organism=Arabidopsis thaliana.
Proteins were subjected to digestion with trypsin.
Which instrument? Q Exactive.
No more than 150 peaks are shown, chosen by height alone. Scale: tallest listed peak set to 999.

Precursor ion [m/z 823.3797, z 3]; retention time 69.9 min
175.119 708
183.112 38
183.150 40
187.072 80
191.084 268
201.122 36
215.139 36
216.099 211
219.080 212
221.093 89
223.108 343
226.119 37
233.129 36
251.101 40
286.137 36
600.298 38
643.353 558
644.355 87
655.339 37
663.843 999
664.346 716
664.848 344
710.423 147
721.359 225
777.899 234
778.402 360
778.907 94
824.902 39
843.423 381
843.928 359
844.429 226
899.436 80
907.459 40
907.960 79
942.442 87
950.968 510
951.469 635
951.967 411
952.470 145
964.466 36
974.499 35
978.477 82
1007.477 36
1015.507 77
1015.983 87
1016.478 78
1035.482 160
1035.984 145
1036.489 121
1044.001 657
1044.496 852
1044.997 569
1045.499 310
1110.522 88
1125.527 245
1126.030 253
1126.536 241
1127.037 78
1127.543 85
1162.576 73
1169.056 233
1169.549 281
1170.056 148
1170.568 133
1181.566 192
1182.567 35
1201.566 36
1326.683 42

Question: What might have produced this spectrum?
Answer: MSYGESQMLDKAFYEEEVRR (99%)

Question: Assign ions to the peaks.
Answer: 175.12 = y1+ | 187.07 = int GE | 191.08 = a2+ | 216.10 = int SQ | 219.08 = b2+ | 221.09 = int YG | 223.11 = int SY-CO | 251.10 = int SY | 655.34 = y10-NH3++ | 663.84 = y10++ | 664.35 = y10++ M+1 | 664.85 = y10++ M+2 | 721.36 = y11++ | 777.90 = y12++ | 778.40 = y12++ M+1 | 778.91 = y12++ M+2 | 843.42 = y13++ | 843.93 = y13++ M+1 | 844.43 = y13++ M+2 | 907.46 = y14++ | 907.96 = y14++ M+1 | 942.44 = y15-NH3++ | 950.97 = y15++ | 951.47 = y15++ M+1 | 951.97 = y15++ M+2 | 952.47 = y15++ M+3 | 1035.48 = y17-NH3++ | 1035.98 = y17-NH3++ M+1 | 1036.49 = y17-NH3++ M+2 | 1044.00 = y17++ | 1044.50 = y17++ M+1 | 1045.00 = y17++ M+2 | 1045.50 = y17++ M+3 | 1110.52 = y8-NH3+ | 1125.53 = y18++ | 1126.03 = y18++ M+1 | 1126.54 = y18++ M+2 | 1127.04 = y18++ M+3 | 1169.06 = y19++ | 1169.55 = y19++ M+1 | 1170.06 = y19++ M+2 | 1181.57 = y9-NH3+ | 1182.57 = y9-NH3+ M+1 | 1326.68 = y10+

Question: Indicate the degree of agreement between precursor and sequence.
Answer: The calculated m/z is 823.3789, so the error is +1.0 ppm.

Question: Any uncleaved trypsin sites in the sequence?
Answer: 2 found, after K11 and R19.

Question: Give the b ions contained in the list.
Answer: b2.

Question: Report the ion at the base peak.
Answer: It is y10++ at m/z 663.843: the last 10 residues (KAFYEEEVRR), charge 2+.